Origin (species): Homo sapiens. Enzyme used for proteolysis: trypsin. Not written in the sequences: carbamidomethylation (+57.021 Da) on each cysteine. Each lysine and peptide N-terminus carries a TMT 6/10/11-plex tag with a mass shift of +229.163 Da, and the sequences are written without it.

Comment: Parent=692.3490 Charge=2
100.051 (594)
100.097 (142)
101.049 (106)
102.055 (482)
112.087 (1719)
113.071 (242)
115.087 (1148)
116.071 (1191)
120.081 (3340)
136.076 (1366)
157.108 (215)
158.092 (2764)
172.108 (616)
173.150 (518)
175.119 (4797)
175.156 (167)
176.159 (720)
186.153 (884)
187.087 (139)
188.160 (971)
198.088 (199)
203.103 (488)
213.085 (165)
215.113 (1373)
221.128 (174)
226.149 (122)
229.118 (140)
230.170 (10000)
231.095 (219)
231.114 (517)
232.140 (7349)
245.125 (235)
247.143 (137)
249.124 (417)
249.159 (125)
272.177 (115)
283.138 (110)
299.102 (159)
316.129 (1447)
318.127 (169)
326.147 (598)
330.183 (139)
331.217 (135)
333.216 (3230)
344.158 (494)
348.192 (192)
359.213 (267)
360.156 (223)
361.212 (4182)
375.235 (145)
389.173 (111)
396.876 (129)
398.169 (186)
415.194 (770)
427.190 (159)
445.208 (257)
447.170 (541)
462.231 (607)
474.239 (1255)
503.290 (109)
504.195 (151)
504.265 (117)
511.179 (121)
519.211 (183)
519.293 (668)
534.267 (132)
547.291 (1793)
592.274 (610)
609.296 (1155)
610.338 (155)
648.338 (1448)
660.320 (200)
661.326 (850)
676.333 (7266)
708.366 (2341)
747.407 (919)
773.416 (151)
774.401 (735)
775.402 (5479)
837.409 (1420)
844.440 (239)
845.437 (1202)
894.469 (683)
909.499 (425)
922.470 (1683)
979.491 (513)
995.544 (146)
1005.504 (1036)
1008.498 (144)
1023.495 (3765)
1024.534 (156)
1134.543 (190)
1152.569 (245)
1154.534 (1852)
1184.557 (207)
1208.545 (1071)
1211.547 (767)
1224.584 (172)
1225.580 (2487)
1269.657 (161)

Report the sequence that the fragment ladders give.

Neutral precursor mass: 1382.683 Da, from m/z 692.3490 at charge 2+.

y-ion ladder, read starting at the C-terminus, from H2O plus a proton (19.018):
y1 175.119: +156.101 = R
y2 232.140: +57.021 = G
y4 462.231: +230.091 = a gap (could be E + T, or M + V, in either order)
y5 609.296: +147.065 = F
y6 708.366: +99.070 = V
y7 837.409: +129.043 = E
y8 1023.495: +186.086 = W
From the final y ion to the whole peptide (MH+): 360.20 = M with the terminal +229.16

b ions, from the N-terminus, starting at a proton (1.007):
b1 361.212: +360.205 = M with the terminal +229.16
b2 547.291: +186.079 = W
b3 676.333: +129.042 = E
b4 775.402: +99.069 = V
b5 922.470: +147.068 = F
b7 1152.569: +230.099 = a gap (could be E + T, or M + V, in either order)
From: last b ion; to: whole peptide (MH+ - H2O); difference: 213.11 = a gap (could be G + R, or N + V, in either order)

These singly charged ions give only part of the sequence: MWEVF{230.099}GR.

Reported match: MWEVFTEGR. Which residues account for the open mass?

Gap 230.099 -> TE (230.090)
Total: 1382.686 Da calculated, 1382.683 Da from the precursor.

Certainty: 99%
Peak labels: 102.06 imm(E); 112.09 imm(R-NH3); 120.08 imm(F); 157.11 y1-H2O; 158.09 y1-NH3; 175.12 y1; 215.11 y2-NH3; 221.13 internal-FT-CO; 229.12 internal-EV; 230.17 tag ion; 231.11 internal-FT-H2O; 232.14 y2; 247.14 internal-VF; 249.12 internal-FT; 316.13 internal-WE; 330.18 internal-VFT-H2O; 333.22 a1; 344.16 y3-NH3; 348.19 internal-VFT; 361.21 b1; 445.21 y4-NH3; 462.23 y4; 519.29 a2; 547.29 b2; 592.27 y5-NH3; 609.30 y5; 648.34 a3; 676.33 b3; 708.37 y6; 747.41 a4; 775.40 b4; 837.41 y7; 894.47 a5; 922.47 b5; 1005.50 b6-H2O; 1023.50 y8; 1134.54 b7-H2O; 1152.57 b7